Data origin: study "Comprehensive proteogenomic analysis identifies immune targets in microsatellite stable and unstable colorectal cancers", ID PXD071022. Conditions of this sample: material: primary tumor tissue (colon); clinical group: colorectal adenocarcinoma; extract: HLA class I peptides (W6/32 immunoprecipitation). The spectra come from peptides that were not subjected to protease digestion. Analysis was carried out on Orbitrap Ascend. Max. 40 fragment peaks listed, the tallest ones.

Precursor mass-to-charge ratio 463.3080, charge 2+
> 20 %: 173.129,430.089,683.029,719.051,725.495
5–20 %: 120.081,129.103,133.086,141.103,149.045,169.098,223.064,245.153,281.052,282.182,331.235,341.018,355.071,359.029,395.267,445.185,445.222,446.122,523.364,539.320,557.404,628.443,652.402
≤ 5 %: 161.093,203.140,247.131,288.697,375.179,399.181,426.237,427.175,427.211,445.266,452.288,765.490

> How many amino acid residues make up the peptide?
9 residues.

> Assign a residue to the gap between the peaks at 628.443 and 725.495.
Gap: 97.052 | Match: proline (P) | Residue mass: 97.053

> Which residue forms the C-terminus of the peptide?
Leucine or isoleucine, L/I.

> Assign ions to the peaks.
203.140 y2
331.235 y3
557.404 y5
628.443 y6
725.495 y7
173.129 a2
282.182 internal IPA
395.267 internal IPAI
523.364 internal PAILK

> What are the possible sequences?
SIPAILKAL
Est. probability: 99%

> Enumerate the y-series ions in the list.
y2, y3, y5, y6 and y7.

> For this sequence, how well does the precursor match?
Since the calculated m/z is 463.3077, the error works out to +0.7 ppm.

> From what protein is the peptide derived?
Pre-mRNA-processing factor 19 (PRPF19, Q9UMS4), residues 70 to 78.